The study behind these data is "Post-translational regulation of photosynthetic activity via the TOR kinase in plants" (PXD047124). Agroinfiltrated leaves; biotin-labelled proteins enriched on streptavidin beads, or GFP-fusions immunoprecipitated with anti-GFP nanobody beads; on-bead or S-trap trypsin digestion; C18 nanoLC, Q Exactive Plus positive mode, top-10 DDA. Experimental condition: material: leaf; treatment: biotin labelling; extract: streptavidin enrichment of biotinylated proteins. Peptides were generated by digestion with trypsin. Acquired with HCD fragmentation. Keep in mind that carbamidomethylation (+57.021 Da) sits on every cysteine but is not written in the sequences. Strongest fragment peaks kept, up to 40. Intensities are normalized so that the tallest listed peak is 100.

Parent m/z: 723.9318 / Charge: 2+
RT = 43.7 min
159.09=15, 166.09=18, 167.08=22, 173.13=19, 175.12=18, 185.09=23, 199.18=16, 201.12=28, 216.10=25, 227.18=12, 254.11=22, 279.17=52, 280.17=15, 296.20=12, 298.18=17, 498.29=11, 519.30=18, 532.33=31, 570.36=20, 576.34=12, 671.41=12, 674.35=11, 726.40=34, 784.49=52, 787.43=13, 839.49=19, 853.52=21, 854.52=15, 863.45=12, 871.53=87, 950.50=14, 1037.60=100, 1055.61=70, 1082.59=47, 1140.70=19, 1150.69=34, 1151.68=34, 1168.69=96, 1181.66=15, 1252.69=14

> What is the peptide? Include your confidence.
KITNLTLSPSIIF (confident)

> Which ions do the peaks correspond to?
- y1, 166.09
- int(SP-H2O), 167.08
- int(LS-CO), 173.13
- int(SP), 185.09
- int(II-CO), 199.18
- int(LS), 201.12
- int(TN), 216.10
- int(II), 227.18
- y2, 279.17
- int(LSP), 298.18
- b10-H2O^2, 519.30
- b5, 570.36
- y5, 576.34
- b6, 671.41
- b7, 784.49
- b8, 871.53
- b10-H2O, 1037.60
- b10, 1055.61
- a11, 1140.70
- b11-H2O, 1150.69
- b11, 1168.69

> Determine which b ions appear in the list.
b5, b6, b7, b8, b10 and b11.

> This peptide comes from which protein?
Photosystem II CP43 reaction center protein (psbC, Q3C1I3, Nicotiana sylvestris), residues 186 to 198; it is shared, with other genes numbering 1.